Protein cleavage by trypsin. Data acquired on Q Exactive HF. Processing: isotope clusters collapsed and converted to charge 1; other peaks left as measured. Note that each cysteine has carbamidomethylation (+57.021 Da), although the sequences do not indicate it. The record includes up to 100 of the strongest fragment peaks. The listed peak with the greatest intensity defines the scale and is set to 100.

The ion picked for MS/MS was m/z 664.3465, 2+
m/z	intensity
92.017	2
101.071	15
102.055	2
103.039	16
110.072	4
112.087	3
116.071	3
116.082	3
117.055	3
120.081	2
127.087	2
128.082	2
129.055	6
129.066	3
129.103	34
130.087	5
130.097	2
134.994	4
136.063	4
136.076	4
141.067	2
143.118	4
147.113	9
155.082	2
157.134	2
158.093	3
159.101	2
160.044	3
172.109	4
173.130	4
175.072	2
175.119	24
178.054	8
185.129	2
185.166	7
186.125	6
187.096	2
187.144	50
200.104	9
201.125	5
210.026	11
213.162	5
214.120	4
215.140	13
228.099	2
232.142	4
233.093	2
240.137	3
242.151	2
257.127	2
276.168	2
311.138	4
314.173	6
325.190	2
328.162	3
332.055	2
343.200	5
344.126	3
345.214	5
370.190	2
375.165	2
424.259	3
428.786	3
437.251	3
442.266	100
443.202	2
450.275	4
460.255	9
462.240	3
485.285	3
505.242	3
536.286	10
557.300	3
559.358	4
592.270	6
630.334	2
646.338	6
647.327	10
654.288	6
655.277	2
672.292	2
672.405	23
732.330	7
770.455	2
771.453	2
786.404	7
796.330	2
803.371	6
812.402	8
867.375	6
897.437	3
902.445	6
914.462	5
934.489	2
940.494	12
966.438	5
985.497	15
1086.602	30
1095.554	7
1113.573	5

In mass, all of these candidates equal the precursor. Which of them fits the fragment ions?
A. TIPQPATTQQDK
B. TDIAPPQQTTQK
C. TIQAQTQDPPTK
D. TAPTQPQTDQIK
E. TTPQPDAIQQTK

TIQAQTQDPPTK (C). Compare the matched b and y ions: 3 for A, 1 for B, 10 for C, 1 for D and 1 for E.

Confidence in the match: 99%
Explained peaks:
- 101.071: Q immonium
- 129.103: y1-H2O
- 130.087: y1-NH3
- 147.113: y1
- 187.144: a2
- 215.140: b2
- 325.190: b3-H2O
- 328.162: internal-QAQ
- 343.200: b3
- 345.214: y3
- 424.259: y4-H2O
- 442.266: y4
- 557.300: y5
- 786.404: y7
- 897.437: y8-NH3
- 914.462: y8
- 985.497: y9
- 1095.554: y10-H2O
- 1113.573: y10